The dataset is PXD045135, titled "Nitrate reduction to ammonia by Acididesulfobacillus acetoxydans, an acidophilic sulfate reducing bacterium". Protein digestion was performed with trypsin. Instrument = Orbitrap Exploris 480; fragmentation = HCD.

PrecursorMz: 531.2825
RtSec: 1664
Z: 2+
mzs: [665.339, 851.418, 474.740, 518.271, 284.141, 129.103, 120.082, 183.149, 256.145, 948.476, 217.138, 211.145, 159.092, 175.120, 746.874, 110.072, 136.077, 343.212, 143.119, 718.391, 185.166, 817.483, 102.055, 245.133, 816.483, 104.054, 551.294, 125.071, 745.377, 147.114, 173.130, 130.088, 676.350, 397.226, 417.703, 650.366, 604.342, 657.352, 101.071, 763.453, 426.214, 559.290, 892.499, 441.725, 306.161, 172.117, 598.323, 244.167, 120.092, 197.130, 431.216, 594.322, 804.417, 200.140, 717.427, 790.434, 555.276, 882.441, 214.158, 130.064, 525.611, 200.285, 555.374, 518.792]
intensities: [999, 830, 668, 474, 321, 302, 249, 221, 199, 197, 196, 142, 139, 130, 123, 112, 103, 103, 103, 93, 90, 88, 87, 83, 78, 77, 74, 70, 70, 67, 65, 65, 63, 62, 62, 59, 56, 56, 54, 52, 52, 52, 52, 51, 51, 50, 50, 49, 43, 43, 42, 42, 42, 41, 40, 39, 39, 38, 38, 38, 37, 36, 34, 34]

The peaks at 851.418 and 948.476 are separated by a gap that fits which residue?
Gap of 97.058 observed, consistent with residue mass 97.053 for proline (P).

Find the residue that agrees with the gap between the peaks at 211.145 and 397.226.
The difference is 186.081, which corresponds to tryptophan (W), residue mass 186.079.

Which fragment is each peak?
101.071: immonium Q, 120.082: immonium F, 159.092: immonium W, 175.120: y1, 183.149: a2, 211.145: b2, 256.145: int(PW-CO), 284.141: int(PW), 397.226: b3, 417.703: y7-NH3^2, 426.214: y7^2, 474.740: y8^2, 518.271: y5, 665.339: y6, 851.418: y7, 948.476: y8

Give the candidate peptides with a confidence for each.
1. LPWFSAGQR - confident, 99%

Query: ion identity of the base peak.
m/z 665.339 is labelled y6, which refers to the last 6 residues (FSAGQR), charge 1+.